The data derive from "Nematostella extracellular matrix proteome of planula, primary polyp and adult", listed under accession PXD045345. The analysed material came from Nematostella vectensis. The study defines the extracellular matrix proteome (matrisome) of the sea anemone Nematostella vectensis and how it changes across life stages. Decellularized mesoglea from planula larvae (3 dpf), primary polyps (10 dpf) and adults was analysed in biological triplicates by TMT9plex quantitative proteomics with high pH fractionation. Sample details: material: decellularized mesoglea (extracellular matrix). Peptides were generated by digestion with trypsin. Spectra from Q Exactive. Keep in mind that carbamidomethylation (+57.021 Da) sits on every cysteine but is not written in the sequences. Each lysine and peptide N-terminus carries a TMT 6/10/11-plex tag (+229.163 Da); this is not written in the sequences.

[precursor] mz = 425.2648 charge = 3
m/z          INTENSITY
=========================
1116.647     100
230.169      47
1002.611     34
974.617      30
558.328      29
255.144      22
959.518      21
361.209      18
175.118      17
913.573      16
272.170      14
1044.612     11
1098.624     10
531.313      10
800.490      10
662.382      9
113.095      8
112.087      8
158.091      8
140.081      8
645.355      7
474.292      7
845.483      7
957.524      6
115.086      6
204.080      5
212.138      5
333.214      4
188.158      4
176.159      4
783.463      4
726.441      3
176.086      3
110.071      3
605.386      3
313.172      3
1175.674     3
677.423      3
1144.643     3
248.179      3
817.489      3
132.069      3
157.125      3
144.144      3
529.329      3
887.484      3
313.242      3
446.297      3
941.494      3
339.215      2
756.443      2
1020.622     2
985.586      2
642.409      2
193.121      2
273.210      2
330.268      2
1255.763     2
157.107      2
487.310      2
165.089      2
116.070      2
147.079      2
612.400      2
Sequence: MIGNKPR 99%
Modified residues: only the fixed ones | Monoisotopic mass: 1272.7742 Da | Precursor mass error: -1.3 ppm | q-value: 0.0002
Peak annotations: 230.17 = tag ion, 1002.61 = b5, 974.62 = a5, 255.14 = y2-NH3, 361.21 = b1, 175.12 = y1, 913.57 = y6, 272.17 = y2, 531.31 = b3, 800.49 = y5, 112.09 = R-NH3 immonium, 158.09 = y1-NH3, 645.36 = b4, 474.29 = b2, 333.21 = a1, 783.46 = y5-NH3, 726.44 = y4-NH3, 529.33 = internal GNK, 446.30 = a2, 985.59 = b5-NH3, 642.41 = internal IGNK, 157.11 = y1-H2O, 612.40 = y3-NH3